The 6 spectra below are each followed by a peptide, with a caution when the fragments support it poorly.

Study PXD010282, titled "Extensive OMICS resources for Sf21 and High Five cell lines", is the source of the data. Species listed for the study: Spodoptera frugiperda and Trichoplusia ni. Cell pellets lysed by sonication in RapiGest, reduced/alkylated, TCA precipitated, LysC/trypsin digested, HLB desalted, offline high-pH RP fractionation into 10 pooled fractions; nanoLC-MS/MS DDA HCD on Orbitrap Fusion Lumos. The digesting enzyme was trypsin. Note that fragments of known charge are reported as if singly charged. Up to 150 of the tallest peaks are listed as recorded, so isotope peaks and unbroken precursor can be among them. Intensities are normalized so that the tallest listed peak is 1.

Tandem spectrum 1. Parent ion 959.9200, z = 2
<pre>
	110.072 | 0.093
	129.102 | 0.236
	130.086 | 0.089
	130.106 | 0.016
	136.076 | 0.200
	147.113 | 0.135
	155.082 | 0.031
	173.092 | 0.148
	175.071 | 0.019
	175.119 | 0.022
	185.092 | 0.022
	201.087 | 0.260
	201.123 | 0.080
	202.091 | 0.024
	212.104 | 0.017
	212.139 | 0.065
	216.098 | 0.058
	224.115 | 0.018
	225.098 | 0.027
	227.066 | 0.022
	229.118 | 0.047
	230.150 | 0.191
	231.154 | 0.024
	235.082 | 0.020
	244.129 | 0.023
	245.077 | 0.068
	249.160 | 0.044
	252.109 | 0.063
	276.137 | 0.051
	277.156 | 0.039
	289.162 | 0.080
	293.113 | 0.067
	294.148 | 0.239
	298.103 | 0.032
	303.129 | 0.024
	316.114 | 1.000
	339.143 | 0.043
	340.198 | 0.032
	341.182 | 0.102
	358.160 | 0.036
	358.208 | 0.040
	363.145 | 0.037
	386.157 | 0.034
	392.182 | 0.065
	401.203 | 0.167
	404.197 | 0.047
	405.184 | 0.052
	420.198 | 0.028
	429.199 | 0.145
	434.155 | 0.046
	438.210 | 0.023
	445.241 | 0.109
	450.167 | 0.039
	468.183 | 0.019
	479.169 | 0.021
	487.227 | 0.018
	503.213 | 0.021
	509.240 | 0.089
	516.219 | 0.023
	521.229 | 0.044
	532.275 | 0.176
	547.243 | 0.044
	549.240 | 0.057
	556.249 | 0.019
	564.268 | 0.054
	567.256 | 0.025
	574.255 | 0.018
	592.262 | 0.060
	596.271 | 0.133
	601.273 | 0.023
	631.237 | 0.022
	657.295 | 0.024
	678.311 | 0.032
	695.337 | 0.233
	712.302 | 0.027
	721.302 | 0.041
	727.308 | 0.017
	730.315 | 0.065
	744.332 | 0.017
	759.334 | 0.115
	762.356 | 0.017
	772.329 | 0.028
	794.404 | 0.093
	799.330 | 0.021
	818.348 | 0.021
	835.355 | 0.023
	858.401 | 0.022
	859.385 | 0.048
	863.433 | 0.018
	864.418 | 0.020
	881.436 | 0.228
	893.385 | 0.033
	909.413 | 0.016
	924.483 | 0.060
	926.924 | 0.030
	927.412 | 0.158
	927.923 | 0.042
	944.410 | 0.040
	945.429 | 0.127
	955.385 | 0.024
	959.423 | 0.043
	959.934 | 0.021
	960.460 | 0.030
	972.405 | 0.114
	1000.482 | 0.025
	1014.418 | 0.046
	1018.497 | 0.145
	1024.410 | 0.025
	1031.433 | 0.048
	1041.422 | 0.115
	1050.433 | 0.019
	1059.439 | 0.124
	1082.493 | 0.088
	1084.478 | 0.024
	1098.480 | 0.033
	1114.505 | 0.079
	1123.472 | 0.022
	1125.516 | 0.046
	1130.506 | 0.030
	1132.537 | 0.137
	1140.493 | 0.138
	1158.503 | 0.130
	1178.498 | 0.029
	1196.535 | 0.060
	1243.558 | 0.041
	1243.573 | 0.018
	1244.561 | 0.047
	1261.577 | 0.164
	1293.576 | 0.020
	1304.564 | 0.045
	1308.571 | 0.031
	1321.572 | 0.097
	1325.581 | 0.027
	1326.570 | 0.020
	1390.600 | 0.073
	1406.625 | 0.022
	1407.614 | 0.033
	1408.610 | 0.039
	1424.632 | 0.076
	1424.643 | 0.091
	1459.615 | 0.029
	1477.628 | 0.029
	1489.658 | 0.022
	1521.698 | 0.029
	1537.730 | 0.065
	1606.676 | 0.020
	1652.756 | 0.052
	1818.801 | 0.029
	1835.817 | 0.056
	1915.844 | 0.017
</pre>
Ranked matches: {"AEDLYENHSVYSSQM(ox)K via the M+2 peak": "near certain"}
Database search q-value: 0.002
Fragment matches: y1 at 147.113; y2 at 294.148; y4 at 509.240; y5 at 596.271; y6 at 759.334; y7 at 858.401; y8 at 945.429; y9 at 1082.493; y10 at 1196.535; y11 at 1325.581; b2 at 201.087; b3 at 316.114; b4 at 429.199; b5 at 592.262; b6 at 721.302; b7 at 835.355; b8 at 972.405; b9 at 1059.439; b10 at 1158.503; b11 at 1321.572; b12 at 1408.610; y1-H2O at 129.102; y1-NH3 at 130.086; y2-CH4SO at 230.150; y2-H2O at 276.137; y3-CH4SO at 358.208; y3-H2O at 404.197; y3-NH3 at 405.184; y4-CH4SO at 445.241; y5-CH4SO at 532.275; y6-CH4SO at 695.337; y7-CH4SO at 794.404; y8-CH4SO at 881.436; y9-CH4SO at 1018.497; y10-CH4SO at 1132.537; y11-CH4SO at 1261.577; y12-CH4SO at 1424.643; y13-CH4SO at 1537.730; y14-CH4SO at 1652.756; b3-H2O at 298.103; b5-H2O at 574.255; b8-NH3 at 955.385; b9-H2O at 1041.422; b10-H2O at 1140.493; b12-H2O at 1390.600; b13-H2O at 1477.628; b14-NH3 at 1606.676; a2 at 173.092; a4 at 401.203; a5 at 564.268; a8 at 944.410; a10 at 1130.506; a11 at 1293.576; precursor-CH4SO++ at 926.924; internal SS at 175.071; internal DL-CO at 201.123; internal SQ at 216.098; internal NH-CO at 224.115; internal HS at 225.098; internal ED-H2O at 227.066; internal DL at 229.118; internal ED at 245.077; internal LY-CO at 249.160; internal NH at 252.109; internal LY at 277.156; internal YE at 293.113; internal SSQ at 303.129; internal NHS at 339.143; internal EDL at 358.160; internal DLY at 392.182; internal NHSV at 438.210; internal SSQM(ox) at 450.167; internal ENHS at 468.183; internal HSVY at 487.227; imm. H at 110.072; imm. Y at 136.076; y1-H2O isotope at 130.106; b2 isotope at 202.091; y2-CH4SO isotope at 231.154

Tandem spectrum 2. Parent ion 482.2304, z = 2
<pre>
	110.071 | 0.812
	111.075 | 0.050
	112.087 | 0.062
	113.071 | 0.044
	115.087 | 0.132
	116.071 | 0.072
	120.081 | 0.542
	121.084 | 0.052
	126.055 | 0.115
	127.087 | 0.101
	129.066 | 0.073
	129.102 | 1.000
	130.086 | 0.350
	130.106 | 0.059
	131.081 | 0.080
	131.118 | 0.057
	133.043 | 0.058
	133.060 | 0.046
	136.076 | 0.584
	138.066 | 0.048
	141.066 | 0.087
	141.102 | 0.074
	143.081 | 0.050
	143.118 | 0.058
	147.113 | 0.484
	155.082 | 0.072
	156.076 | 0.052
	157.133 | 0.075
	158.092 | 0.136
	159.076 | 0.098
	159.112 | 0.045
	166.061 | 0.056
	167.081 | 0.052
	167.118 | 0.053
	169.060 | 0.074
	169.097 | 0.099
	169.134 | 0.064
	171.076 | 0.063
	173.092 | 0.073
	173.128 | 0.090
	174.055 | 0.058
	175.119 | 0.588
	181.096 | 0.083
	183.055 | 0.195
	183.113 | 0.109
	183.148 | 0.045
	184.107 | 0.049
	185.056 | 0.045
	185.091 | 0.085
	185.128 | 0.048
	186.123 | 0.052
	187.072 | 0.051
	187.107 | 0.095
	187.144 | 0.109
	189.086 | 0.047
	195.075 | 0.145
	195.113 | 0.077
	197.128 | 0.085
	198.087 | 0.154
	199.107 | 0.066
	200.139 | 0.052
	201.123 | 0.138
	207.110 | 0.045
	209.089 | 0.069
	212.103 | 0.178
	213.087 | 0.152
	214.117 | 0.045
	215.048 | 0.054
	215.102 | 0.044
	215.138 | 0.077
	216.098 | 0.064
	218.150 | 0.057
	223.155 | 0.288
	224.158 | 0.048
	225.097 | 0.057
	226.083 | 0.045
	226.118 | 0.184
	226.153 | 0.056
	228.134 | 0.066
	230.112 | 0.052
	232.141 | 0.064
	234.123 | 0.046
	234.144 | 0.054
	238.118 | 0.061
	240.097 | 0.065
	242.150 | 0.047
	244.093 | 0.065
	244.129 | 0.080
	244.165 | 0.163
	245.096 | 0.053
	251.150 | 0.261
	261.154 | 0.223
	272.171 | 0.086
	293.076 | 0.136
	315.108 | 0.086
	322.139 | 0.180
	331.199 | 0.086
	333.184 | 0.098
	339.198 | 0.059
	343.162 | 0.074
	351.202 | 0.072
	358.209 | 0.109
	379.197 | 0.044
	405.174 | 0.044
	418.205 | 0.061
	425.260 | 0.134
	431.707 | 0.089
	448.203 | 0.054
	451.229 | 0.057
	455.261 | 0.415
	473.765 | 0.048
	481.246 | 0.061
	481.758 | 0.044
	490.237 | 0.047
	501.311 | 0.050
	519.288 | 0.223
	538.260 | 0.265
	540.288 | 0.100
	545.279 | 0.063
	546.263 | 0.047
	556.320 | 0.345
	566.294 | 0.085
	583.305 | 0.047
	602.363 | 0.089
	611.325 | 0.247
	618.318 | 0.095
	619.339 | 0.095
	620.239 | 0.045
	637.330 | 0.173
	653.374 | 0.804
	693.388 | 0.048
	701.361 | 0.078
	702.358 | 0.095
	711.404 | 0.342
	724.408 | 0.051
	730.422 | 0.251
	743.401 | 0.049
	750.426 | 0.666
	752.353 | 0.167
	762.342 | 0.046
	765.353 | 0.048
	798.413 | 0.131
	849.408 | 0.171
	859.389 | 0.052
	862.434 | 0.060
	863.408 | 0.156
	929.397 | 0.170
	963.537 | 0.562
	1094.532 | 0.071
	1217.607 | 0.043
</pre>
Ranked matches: {"NPDVSW(kyn)NK": "toss-up"}
Fragment matches: y1 at 147.113; y2 at 261.154; y3 at 451.229; y4 at 538.260; y5 at 637.330; y6 at 752.353; y7 at 849.408; b2 at 212.103; y1-H2O at 129.102; y1-NH3 at 130.086; y2-NH3 at 244.129; b2-NH3 at 195.075; a2 at 184.107; y1-H2O isotope at 130.106

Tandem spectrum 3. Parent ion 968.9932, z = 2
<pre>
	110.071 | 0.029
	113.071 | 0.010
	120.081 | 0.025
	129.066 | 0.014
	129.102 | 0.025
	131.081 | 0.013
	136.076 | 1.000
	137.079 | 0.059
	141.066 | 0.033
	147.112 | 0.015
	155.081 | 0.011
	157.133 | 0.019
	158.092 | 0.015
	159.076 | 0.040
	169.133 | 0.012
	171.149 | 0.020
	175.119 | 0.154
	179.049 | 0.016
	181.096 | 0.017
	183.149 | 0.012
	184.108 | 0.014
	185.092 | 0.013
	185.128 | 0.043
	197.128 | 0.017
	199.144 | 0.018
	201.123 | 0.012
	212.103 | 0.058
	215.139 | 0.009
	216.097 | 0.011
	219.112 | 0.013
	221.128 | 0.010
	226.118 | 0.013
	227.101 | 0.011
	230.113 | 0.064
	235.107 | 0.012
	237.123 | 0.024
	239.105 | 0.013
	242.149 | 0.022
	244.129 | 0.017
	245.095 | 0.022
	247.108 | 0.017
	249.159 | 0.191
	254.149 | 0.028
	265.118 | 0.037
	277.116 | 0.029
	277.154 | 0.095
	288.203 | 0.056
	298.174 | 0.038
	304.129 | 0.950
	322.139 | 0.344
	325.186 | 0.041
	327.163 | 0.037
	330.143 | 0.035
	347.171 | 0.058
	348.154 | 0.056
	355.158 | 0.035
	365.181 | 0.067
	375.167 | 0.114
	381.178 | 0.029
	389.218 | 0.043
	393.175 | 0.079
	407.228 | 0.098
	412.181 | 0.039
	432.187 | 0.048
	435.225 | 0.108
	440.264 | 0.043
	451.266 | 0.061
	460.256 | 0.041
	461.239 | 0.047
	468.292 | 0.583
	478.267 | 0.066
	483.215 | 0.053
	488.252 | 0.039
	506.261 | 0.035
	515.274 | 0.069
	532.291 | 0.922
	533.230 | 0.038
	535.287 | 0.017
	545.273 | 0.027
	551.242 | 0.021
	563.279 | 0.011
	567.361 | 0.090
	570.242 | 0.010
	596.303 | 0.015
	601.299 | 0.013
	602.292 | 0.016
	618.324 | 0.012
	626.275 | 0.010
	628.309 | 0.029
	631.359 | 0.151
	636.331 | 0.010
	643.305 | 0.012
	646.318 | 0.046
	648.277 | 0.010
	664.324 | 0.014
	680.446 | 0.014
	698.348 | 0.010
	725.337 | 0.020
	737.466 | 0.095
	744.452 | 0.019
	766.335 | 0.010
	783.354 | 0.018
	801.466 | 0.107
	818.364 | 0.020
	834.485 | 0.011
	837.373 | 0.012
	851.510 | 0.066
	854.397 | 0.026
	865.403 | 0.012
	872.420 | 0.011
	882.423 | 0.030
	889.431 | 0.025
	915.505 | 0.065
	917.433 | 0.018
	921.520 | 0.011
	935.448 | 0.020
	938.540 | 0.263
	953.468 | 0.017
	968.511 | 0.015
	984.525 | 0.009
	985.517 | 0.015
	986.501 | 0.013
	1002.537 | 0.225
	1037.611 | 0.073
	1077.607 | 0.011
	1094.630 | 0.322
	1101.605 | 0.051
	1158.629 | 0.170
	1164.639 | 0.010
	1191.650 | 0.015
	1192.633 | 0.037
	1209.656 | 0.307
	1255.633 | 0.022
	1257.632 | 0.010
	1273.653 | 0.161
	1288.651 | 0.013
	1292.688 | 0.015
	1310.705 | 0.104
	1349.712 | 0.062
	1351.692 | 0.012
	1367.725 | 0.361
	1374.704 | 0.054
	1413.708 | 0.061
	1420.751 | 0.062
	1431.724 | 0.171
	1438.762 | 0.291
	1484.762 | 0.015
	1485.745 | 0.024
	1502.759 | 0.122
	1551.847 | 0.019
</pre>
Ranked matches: {"GTYIAGTN(deam)GVSNGLVPM(ox)LR": "very likely", "GTYIAGTN(deam)GVSNGLVP(ox)MLR": "long shot"}
The fragments leave the site open.
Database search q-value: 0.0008
Fragment matches for the first candidate: y1 at 175.119; y2 at 288.203; y4 at 532.291; y5 at 631.359; y7 at 801.466; y8 at 915.505; y9 at 1002.537; y10 at 1101.605; y11 at 1158.629; y12 at 1273.653; y13 at 1374.704; y14 at 1431.724; b2 at 159.076; b3 at 322.139; b4 at 435.225; b5 at 506.261; b6 at 563.279; b7 at 664.324; b10 at 935.448; b16 at 1502.759; y1-NH3 at 158.092; y4-CH4SO at 468.292; y5-CH4SO at 567.361; y6-CH4SO at 680.446; y7-CH4SO at 737.466; y8-CH4SO at 851.510; y9-CH4SO at 938.540; y9-H2O at 984.525; y9-NH3 at 985.517; y10-CH4SO at 1037.611; y11-CH4SO at 1094.630; y12-CH4SO at 1209.656; y12-H2O at 1255.633; y13-CH4SO at 1310.705; y14-CH4SO at 1367.725; y14-H2O at 1413.708; y15-CH4SO at 1438.762; y16-CH4SO at 1551.847; b2-H2O at 141.066; b3-H2O at 304.129; b5-H2O at 488.252; b6-H2O at 545.273; b7-H2O at 646.318; b9-H2O at 818.364; b10-H2O at 917.433; a2 at 131.081; a4 at 407.228; a5 at 478.267; a6 at 535.287; a7 at 636.331; internal AG at 129.066; internal IA-CO at 157.133; internal VP-CO at 169.133; internal IA at 185.128; internal VP at 197.128; internal AGT-H2O at 212.103; internal GVS-H2O at 226.118; internal AGT at 230.113; internal TY-CO at 237.123; internal IAG at 242.149; internal GVS at 244.129; internal PM(ox) at 245.095; internal TY-H2O at 247.108; internal YI-CO at 249.159; internal TY at 265.118; internal YI at 277.154; imm. Y at 136.076; imm. Y isotope at 137.079

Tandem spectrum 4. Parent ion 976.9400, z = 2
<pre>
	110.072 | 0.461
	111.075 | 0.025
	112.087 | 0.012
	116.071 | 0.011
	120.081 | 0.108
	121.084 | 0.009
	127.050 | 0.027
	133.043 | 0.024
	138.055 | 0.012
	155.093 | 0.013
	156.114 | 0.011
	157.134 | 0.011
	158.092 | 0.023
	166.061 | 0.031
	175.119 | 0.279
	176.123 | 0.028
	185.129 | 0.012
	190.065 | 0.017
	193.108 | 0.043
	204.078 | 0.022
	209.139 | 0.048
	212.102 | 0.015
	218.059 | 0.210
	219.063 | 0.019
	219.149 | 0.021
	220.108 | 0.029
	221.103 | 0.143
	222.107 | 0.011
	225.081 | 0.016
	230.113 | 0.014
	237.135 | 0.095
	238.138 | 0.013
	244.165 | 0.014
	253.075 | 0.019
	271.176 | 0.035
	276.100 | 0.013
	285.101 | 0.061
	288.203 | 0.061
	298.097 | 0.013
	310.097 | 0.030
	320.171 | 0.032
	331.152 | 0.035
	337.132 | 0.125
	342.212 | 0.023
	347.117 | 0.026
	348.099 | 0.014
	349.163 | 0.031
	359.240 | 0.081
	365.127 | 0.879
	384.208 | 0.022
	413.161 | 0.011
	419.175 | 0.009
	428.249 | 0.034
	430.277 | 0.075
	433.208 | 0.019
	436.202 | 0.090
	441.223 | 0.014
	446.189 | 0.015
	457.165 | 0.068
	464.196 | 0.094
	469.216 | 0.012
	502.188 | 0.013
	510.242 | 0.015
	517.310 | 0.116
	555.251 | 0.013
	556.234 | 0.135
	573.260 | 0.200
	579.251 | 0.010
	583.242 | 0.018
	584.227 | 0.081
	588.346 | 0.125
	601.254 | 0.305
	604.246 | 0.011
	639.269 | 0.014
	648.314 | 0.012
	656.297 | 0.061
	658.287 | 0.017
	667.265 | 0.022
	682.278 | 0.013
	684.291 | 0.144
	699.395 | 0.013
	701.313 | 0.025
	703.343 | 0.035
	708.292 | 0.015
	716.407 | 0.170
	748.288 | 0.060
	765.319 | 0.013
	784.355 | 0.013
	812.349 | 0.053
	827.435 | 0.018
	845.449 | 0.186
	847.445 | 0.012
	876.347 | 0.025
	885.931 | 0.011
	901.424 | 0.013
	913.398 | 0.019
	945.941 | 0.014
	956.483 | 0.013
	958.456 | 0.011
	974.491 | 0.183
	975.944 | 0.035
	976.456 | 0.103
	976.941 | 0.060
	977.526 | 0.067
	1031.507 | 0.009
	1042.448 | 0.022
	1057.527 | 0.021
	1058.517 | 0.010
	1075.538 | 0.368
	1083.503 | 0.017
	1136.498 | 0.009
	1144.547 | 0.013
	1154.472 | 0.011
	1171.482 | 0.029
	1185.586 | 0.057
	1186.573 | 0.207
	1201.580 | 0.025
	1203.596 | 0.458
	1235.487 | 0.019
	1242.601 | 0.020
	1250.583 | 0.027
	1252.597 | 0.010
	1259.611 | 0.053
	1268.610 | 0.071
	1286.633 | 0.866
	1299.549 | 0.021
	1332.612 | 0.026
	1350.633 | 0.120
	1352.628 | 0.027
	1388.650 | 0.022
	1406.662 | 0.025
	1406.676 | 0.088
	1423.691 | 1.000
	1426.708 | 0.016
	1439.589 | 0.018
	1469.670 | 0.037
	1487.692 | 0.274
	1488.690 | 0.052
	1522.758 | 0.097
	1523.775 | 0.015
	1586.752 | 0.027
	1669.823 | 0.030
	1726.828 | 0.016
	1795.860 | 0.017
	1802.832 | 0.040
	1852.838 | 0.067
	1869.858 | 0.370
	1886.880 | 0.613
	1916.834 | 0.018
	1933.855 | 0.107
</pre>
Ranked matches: {"C(cam)GFVHM(ox)QTEEQASAAIR via the M+2 peak": "very likely"}
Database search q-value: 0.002
Fragment matches: y1 at 175.119; y2 at 288.203; y3 at 359.240; y4 at 430.277; y5 at 517.310; y6 at 588.346; y7 at 716.407; y8 at 845.449; y9 at 974.491; y10 at 1075.538; y11 at 1203.596; y12 at 1350.633; y13 at 1487.692; y14 at 1586.752; b2 at 218.059; b3 at 365.127; b4 at 464.196; b5 at 601.254; b6 at 748.288; b7 at 876.347; b10 at 1235.487; b11++ at 682.278; y1-NH3 at 158.092; y2-NH3 at 271.176; y3-NH3 at 342.212; y8-H2O at 827.435; y9-H2O at 956.483; y10-H2O at 1057.527; y10-NH3 at 1058.517; y11-H2O at 1185.586; y11-NH3 at 1186.573; y12-CH4SO at 1286.633; y12-H2O at 1332.612; y13-CH4SO at 1423.691; y13-H2O at 1469.670; y14-CH4SO at 1522.758; y15-CH4SO at 1669.823; b3-H2O at 347.117; b4-H2O at 446.189; b5-H2O at 583.242; b6-CH4SO at 684.291; b7-CH4SO at 812.349; b8-CH4SO at 913.398; b9-CH4SO at 1042.448; b10-CH4SO at 1171.482; b11-CH4SO at 1299.549; a1 at 133.043; a2 at 190.065; a3 at 337.132; a4 at 436.202; a5 at 573.260; precursor++ at 975.944; internal AI-CO at 157.134; internal AI at 185.129; internal VH-CO at 209.139; internal QT-H2O at 212.102; internal QT at 230.113; internal VH at 237.135; internal M(ox)Q at 276.100; internal HM(ox) at 285.101; internal HM(ox)Q at 413.161; internal GFVH at 441.223; imm. H at 110.072; imm. R-NH3 at 112.087; imm. F at 120.081; imm. H isotope at 111.075; imm. F isotope at 121.084; y1 isotope at 176.123; b2 isotope at 219.063; internal VH isotope at 238.138; y13 isotope at 1488.690; y14-CH4SO isotope at 1523.775

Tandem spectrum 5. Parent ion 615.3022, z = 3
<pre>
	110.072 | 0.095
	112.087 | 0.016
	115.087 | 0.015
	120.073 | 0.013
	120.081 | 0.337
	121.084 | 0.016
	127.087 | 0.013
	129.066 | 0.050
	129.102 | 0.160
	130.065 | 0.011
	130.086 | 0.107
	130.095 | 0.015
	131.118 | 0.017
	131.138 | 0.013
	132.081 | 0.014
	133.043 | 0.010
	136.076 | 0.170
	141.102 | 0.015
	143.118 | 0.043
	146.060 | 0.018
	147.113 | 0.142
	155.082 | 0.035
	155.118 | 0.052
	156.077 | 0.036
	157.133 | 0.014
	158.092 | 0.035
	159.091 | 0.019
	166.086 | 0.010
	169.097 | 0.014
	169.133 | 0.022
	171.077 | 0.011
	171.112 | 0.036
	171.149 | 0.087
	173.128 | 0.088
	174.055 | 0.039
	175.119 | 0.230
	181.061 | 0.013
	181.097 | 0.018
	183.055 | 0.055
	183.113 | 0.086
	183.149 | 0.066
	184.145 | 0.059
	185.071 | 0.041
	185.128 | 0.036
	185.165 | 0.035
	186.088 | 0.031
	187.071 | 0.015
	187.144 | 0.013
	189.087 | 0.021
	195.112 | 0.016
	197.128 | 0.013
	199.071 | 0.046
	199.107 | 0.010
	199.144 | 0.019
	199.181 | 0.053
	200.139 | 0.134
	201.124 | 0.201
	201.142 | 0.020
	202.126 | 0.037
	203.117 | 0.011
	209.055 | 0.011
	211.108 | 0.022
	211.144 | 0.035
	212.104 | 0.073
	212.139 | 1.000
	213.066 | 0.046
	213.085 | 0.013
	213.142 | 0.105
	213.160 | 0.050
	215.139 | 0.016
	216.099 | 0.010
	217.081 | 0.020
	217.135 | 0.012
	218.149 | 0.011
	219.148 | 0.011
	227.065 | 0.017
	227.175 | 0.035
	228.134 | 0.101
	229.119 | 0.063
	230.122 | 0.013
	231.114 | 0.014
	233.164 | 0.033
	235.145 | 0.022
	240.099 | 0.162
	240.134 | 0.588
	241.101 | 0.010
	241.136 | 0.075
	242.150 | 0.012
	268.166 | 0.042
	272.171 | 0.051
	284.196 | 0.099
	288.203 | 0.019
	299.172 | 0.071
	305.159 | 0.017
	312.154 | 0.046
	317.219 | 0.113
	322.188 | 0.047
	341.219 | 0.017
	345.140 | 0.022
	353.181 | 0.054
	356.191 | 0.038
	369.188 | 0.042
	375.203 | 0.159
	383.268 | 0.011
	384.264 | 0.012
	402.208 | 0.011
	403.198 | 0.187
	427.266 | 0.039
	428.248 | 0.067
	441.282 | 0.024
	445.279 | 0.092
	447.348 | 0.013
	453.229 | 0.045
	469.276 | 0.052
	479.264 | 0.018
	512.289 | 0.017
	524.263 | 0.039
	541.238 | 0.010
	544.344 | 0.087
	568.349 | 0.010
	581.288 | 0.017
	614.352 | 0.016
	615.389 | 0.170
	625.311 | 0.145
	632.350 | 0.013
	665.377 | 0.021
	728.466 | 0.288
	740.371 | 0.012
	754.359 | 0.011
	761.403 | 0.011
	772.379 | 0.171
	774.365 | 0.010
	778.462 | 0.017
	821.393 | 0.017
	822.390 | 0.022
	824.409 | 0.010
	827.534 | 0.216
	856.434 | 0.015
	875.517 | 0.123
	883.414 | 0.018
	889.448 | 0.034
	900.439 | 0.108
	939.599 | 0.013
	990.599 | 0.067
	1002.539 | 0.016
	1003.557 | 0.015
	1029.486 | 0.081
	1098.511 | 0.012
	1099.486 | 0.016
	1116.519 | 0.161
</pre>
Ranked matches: no peptide assigned

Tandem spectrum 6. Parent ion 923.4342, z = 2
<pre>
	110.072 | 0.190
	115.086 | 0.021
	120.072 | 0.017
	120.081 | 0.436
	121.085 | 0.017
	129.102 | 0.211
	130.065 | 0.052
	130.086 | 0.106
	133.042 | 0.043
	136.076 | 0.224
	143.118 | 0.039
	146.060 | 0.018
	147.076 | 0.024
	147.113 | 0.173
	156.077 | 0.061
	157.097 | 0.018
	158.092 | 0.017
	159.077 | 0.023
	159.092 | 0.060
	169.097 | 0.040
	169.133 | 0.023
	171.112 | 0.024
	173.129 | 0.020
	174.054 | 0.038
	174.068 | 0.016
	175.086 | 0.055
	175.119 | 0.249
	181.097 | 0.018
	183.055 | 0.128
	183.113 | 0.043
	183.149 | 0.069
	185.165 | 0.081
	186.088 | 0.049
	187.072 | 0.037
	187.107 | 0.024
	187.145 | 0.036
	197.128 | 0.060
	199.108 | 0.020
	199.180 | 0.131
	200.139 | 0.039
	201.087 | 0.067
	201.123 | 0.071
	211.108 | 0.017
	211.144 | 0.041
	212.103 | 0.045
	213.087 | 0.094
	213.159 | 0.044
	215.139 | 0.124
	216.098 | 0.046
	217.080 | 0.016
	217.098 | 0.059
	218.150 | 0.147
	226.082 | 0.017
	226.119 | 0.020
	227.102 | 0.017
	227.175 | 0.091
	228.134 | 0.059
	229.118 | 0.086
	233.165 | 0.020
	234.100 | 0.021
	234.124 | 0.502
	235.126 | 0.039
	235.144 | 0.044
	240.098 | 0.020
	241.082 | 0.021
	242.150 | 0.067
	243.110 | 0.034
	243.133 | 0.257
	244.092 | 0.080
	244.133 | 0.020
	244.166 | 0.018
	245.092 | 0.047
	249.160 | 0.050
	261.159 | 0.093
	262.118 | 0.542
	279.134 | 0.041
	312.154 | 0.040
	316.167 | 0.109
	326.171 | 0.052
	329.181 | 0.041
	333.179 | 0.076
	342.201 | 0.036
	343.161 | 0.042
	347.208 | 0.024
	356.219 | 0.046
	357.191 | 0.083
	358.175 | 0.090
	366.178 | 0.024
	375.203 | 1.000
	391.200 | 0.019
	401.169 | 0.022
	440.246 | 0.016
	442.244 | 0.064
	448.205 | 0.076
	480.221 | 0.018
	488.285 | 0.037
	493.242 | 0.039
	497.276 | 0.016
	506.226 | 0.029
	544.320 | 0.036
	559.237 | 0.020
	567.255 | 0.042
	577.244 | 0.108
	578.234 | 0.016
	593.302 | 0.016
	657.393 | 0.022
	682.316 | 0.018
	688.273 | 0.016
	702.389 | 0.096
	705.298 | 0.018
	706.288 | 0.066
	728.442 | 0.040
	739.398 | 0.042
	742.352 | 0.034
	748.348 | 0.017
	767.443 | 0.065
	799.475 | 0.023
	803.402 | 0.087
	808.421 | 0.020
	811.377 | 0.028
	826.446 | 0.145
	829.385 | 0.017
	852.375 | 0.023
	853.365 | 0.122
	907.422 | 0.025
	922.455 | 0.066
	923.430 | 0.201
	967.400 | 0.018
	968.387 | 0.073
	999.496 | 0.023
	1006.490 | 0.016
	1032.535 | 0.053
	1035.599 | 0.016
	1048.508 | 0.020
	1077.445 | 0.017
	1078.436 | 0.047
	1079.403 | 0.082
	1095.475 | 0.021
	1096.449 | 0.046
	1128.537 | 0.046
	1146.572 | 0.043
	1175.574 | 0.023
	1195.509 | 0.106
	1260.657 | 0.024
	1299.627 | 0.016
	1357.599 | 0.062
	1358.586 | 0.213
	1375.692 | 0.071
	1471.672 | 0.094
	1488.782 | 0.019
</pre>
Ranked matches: {"NFLIYVQDFQ(deam)EDDAK": "near certain"}
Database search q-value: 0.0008
Fragment matches: y1 at 147.113; y2 at 218.150; y3 at 333.179; y4 at 448.205; y5 at 577.244; y6 at 706.288; y7 at 853.365; y8 at 968.387; y9 at 1096.449; y10 at 1195.509; y11 at 1358.586; y12 at 1471.672; b2 at 262.118; b3 at 375.203; b4 at 488.285; y1-H2O at 129.102; y1-NH3 at 130.086; y2-H2O at 200.139; y2-NH3 at 201.123; y5-H2O at 559.237; y6-H2O at 688.273; y9-H2O at 1078.436; y9-NH3 at 1079.403; b2-NH3 at 245.092; b3-H2O at 357.191; b3-NH3 at 358.175; a2 at 234.124; a3 at 347.208; precursor++ at 923.430; internal DA-CO at 159.077; internal DA at 187.072; internal LI-CO at 199.180; internal QD-CO at 216.098; internal LI at 227.175; internal VQ at 228.134; internal FL-CO at 233.165; internal QD at 244.092; internal FL at 261.159; internal VQD at 343.161; internal YVQ at 391.200; internal YVQD at 506.226; imm. F at 120.081; imm. Y at 136.076; imm. F isotope at 121.085; a2 isotope at 235.126